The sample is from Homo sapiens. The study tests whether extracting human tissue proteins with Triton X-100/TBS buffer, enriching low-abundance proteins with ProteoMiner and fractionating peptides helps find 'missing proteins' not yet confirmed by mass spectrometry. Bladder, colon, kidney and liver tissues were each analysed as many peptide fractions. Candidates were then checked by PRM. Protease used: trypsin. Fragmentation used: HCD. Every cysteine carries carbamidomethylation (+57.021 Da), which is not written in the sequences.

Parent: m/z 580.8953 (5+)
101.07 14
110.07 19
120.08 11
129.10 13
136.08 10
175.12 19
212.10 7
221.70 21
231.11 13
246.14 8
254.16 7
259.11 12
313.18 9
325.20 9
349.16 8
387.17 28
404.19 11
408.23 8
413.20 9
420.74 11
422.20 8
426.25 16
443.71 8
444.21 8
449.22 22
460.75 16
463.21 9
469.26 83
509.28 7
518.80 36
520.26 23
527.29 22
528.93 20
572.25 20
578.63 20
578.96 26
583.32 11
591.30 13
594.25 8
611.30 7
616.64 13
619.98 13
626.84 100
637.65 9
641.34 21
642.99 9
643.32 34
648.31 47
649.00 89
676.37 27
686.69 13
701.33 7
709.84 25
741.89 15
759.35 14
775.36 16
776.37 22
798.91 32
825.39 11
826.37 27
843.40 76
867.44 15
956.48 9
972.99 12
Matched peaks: Imm-H (110.07) | y1 (175.12) | internal-PN (212.10) | b2 (254.16) | y8³⁺ (313.18) | b3 (325.20) | internal-PNH (349.16) | b4-H2O (408.23) | b8-H2O²⁺ (413.20) | y7²⁺ (420.74) | b8²⁺ (422.20) | b4 (426.25) | y8-NH3²⁺ (460.75) | internal-PNHN (463.21) | y8²⁺ (469.26) | b5-H2O (509.28) | y9²⁺ (518.80) | b5 (527.29) | y15³⁺ (578.63) | y15³⁺ isotope (578.96) | y10²⁺ (583.32) | internal-PNHNM (594.25) | y16³⁺ (616.64) | y11²⁺ (626.84) | b6 (641.34) | y17³⁺ (649.00) | y12²⁺ (676.37) | y18³⁺ (686.69) | b13-NH3²⁺ (701.33) | b13²⁺ (709.84) | y13²⁺ (741.89) | b14²⁺ (775.36) | y14²⁺ (798.91) | b8-H2O (825.39) | b8-NH3 (826.37) | b8 (843.40) | y15²⁺ (867.44) | b9 (956.48) | y17²⁺ (972.99)
Best match: RPATTNSDIPNHNMVSEVPPERPSVR (high, 99%)
Formula: C121H198N40O41S | Share of listed intensity explained: 68% | Organism: Homo sapiens | Neutral mass: 2899.440 Da | Order not shown by the fragments: R1-P2, S7-D8, P20-V25